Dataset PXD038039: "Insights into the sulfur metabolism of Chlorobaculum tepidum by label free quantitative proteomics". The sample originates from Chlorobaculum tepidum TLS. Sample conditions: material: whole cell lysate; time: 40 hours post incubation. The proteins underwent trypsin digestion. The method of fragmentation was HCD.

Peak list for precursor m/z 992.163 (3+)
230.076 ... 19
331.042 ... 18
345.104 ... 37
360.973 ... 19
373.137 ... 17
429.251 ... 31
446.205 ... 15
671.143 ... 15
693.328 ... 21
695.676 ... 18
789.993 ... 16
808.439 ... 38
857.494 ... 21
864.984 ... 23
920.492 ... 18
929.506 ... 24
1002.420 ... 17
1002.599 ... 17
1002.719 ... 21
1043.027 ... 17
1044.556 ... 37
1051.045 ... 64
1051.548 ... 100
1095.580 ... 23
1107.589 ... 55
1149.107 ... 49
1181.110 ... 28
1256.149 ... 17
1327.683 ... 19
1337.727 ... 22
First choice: GINDDVM(ox)IDGAEITGLGTLTDIAIRNDR, 90%
Protein: DsrE protein (dsrE, Q8KE37)
Protein positions: 86-113
Residues the ladder does not order: G1-V6, D9-A11, T14-D21, I22-R28
Peak assignments: 345.104: int(NDD), 373.137: int(DGAE), 429.251: y7++, 808.439: y15++, 857.494: y7, 864.984: y16++, 920.492: y17-H2O++, 929.506: y17++, 1051.045: y20++, 1051.548: y20++ iso1, 1107.589: y21++, 1149.107: y22-CH4SO++, 1181.110: y22++, 1327.683: y12-NH3